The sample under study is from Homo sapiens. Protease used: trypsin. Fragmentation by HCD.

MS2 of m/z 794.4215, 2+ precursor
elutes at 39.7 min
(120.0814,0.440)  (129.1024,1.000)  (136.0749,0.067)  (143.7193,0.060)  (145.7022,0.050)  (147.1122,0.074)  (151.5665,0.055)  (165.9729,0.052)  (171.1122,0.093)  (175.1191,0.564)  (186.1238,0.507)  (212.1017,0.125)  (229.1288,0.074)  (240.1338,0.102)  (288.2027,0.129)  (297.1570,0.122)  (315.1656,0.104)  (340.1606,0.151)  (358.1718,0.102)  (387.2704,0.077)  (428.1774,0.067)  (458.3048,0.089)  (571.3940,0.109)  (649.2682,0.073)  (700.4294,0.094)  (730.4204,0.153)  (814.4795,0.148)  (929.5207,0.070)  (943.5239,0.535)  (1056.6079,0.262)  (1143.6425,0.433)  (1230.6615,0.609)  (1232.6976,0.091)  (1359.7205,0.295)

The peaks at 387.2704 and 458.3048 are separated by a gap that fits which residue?
Gap of 71.0344 observed, consistent with residue mass 71.0371 for alanine (A).

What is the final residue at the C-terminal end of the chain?
Arginine, i.e. R.

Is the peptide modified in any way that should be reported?
Yes, as follows: carbamylation on the N-terminus.

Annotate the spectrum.
175.1191 y1 | 288.2027 y2 | 387.2704 y3 | 458.3048 y4 | 571.3940 y5 | 700.4294 y6 | 814.4795 y7 | 943.5239 y8 | 1056.6079 y9 | 1143.6425 y10 | 1230.6615 y11 | 1359.7205 y12 | 229.1288 b2 | 358.1718 b3 | 212.1017 b2-NH3 | 340.1606 b3-H2O | 428.1774 b4-NH3 | 171.1122 internal AV

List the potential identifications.
[Carbamyl]-GKESSIENEIAVLR
Match confidence: 0.99
Also possible: none found